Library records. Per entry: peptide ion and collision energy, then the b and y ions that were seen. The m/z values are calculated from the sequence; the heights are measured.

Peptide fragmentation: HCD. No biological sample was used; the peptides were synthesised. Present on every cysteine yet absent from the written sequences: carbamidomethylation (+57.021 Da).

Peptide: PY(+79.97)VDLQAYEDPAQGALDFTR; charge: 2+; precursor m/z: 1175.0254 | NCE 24
[175.119, 8] (y1+)|[276.167, 4] (y2+)|[341.090, 13] (b2+)|[423.235, 15] (y3+)|[440.158, 30] (b3+)|[538.262, 17] (y4+)|[555.185, 24] (b4+)|[651.346, 7] (y5+)|[668.269, 34] (b5+)|[722.383, 6] (y6+)
[779.405, 19] (y7+)|[796.328, 33] (b6+)|[867.365, 22] (b7+)|[1030.428, 15] (b8+)|[1075.553, 100] (y10+)|[1159.471, 22] (b9+)|[1190.580, 29] (y11+)|[1274.498, 54] (b10+)|[1319.623, 23] (y12+)|[1482.686, 29] (y13+)
[1553.723, 23] (y14+)|[1570.646, 4] (b13+)

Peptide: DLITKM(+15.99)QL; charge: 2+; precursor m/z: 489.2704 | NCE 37
[132.102, 16] (y1+)|[229.118, 100] (b2+)|[260.160, 11] (y2+)|[407.196, 63] (y3+)|[443.250, 5] (b4+)|[535.291, 32] (y4+)|[636.339, 63] (y5+)|[749.423, 21] (y6+)

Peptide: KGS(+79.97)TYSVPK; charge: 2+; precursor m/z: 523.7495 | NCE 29
[147.113, 8] (y1+)|[186.124, 6] (b2+)|[244.166, 100] (y2+)|[343.234, 2] (y3+)|[353.122, 2] (b3+)|[430.266, 2] (y4+)|[593.329, 2] (y5+)|[617.233, 3] (b5+)|[694.377, 5] (y6+)|[704.265, 5] (b6+)
[803.333, 22] (b7+)|[861.375, 2] (y7+)|[918.397, 4] (y8+)

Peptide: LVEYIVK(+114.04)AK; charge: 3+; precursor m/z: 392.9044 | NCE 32
[147.113, 11] (y1+)|[213.160, 47] (b2+)|[218.150, 28] (y2+)|[280.182, 2] (y4++)|[342.202, 49] (b3+)|[460.288, 100] (y3+)|[505.266, 17] (b4+)|[559.356, 64] (y4+)|[618.350, 2] (b5+)|[672.440, 14] (y5+)
[835.504, 8] (y6+)|[964.546, 2] (y7+)

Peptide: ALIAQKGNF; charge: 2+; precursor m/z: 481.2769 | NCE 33
[166.086, 14] (y1+)|[185.128, 93] (b2+)|[280.129, 2] (y2+)|[297.156, 2] (y5++)|[298.213, 16] (b3+)|[369.250, 4] (b4+)|[389.216, 4] (y7++)|[465.246, 70] (y4+)|[593.304, 32] (y5+)|[664.341, 100] (y6+)
[682.425, 2] (b7+)|[777.425, 44] (y7+)|[796.468, 3] (b8+)